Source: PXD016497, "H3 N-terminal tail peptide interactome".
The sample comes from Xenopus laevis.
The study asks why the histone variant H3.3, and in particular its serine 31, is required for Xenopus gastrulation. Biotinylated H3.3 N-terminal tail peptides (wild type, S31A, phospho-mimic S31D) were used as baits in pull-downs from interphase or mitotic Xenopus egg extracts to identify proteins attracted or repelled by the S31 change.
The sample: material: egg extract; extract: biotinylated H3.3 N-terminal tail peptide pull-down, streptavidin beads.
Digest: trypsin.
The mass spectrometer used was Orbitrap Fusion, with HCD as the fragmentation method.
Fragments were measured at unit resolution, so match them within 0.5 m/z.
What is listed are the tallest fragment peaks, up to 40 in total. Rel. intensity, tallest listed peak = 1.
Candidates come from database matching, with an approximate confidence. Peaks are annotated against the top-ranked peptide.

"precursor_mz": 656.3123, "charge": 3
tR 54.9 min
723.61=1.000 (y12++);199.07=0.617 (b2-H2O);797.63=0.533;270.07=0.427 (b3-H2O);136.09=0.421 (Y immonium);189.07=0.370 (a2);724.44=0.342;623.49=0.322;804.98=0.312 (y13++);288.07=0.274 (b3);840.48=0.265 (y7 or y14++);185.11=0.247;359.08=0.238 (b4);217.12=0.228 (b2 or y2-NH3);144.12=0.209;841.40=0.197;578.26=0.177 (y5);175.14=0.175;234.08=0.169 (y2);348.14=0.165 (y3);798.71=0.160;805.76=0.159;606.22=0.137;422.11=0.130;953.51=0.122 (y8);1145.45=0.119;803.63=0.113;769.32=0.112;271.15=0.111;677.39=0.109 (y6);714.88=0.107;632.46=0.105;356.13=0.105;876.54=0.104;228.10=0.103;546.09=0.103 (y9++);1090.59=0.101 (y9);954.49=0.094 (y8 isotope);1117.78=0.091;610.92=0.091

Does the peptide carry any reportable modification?
Nope.

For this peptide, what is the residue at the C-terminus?
That is lysine (K).

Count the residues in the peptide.
Number of residues: 17.

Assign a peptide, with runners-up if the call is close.
DTAAYPEEHLYVMVNSK
Probability: 0.99